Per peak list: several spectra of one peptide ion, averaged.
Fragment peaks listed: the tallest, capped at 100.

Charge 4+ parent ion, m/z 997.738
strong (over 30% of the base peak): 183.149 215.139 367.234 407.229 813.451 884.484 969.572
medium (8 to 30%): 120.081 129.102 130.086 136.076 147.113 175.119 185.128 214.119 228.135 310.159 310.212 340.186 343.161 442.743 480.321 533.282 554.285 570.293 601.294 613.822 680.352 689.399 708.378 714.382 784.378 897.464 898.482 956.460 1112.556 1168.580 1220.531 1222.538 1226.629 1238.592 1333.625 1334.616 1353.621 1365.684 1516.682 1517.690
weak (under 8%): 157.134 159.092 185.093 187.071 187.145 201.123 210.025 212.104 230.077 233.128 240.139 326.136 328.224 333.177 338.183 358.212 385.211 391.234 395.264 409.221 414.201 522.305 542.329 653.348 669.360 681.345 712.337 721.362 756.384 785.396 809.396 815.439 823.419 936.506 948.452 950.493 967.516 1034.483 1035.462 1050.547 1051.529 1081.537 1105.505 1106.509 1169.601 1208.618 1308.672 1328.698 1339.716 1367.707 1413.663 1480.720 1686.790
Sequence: IAPIFFNTM(+15.99)EDAGALPIEVDVSN(+0.98)LNMGDVIDVYPYK
Match confidence: 0.65
Other candidates: IAPIFFN(+0.98)TM(+15.99)EDAGALPIEVDVSNLNMGDVIDVYPYK (0.15); IAPIFFNTM(+15.99)EDAGALPIEVDVSNLN(+0.98)MGDVIDVYPYK (0.10)
From protein: Aconitate hydratase B (acnB, P36683)
Peak identities, taking the likeliest candidate: y1 at 147.113 | y3 at 407.229 | y4 at 570.293 | y5 at 669.360 | y6 at 784.378 | y7 at 897.464 | y10 at 1168.580 | y12 at 1413.663 | b2 at 185.128 | b4 at 395.264 | b5 at 542.329 | b6 at 689.399 | b9 at 1051.529 | y1-H2O at 129.102 | y1-NH3 at 130.086 | y22-H2O^2 at 1238.592 | b9-NH3 at 1034.483 | b16-H2O at 1686.790 | a2 at 157.134 | int PIE at 340.186 | int N(+0.98)LN at 343.161 | int PIF at 358.212 | int GDVI at 385.211 | int PIEVD at 554.285 | int PIEVDV at 653.348 | imm F at 120.081 | imm Y at 136.076 | y7+i at 898.482 | y10+i at 1169.601

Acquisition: Species sampled: Escherichia coli. Fragmentation technique: HCD.